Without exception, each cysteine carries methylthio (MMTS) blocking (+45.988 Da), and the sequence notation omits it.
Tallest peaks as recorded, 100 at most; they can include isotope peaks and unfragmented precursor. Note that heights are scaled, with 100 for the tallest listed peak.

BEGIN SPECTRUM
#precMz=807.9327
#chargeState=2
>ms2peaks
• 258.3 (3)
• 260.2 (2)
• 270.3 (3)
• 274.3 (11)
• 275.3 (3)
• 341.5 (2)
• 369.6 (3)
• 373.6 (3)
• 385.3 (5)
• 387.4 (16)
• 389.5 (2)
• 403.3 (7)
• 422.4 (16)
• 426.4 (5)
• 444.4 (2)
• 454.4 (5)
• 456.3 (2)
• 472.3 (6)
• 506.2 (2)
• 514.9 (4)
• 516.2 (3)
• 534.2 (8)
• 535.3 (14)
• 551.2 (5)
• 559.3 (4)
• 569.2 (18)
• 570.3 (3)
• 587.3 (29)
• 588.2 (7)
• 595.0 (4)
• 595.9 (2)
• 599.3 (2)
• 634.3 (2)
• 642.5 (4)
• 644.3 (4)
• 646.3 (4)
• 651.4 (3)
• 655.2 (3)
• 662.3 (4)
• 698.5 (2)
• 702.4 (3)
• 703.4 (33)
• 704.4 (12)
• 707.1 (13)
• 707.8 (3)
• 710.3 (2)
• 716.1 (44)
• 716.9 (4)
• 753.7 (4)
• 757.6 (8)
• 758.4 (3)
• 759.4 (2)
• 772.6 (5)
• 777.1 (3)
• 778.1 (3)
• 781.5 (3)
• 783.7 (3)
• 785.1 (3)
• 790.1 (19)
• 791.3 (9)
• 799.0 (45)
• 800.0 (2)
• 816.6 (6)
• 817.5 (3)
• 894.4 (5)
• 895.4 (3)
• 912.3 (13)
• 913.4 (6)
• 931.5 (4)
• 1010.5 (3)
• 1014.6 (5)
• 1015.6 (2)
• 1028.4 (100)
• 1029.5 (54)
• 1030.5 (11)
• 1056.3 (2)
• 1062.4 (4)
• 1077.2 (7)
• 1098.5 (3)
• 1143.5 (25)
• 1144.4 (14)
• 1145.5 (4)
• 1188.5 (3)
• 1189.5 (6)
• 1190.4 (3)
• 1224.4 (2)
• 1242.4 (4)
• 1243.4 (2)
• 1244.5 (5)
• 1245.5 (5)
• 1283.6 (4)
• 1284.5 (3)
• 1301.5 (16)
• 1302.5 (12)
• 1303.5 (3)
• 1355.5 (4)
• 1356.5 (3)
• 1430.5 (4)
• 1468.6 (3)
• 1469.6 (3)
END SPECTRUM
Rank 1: ALEGTDPDIGSSVILK, 0.99
Elemental formula: C70H119N17O26
Precursor mass error: -0.2 ppm
Precursor neutral mass: 1613.851 Da
Order not fixed by the main ion series: A1-L2, T5-D6, D8-I9, S12-V13
Matched peaks: 1028.4 = y10 | 1029.5 = y10 isotope | 799.0 = precursor-H2O 2+ | 716.1 = y14 2+ | 703.4 = y7 | 587.3 = b6 | 1143.5 = y11 or b12 | 569.2 = b6-H2O | 1301.5 = y13 | 912.3 = b9 | 1302.5 = y13 isotope | 704.4 = y7 isotope | 588.2 = b6 isotope | 1244.5 = y12 | 894.4 = b9-H2O | 1245.5 = y12 isotope | 1355.5 = b14 | 931.5 = y9 | 1283.6 = y13-H2O | 1430.5 = y14 | 646.3 = y6 | 559.3 = y5 | 1242.4 = b13 | 570.3 = b6-H2O isotope | 1356.5 = b14 isotope | 1469.6 = b15 isotope | 1010.5 = y10-H2O | 1468.6 = b15 | 895.4 = b9-H2O isotope | 260.2 = y2 | 1224.4 = b13-H2O | 1243.4 = b13 isotope | 1056.3 = b11

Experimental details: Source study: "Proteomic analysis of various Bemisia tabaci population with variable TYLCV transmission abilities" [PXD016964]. Material from Bemisia tabaci was analysed. Proteolytic enzyme: trypsin. The mass spectrometer used for acquisition was LTQ Orbitrap Velos. Fragments were measured at unit resolution, so match them within 0.5 m/z.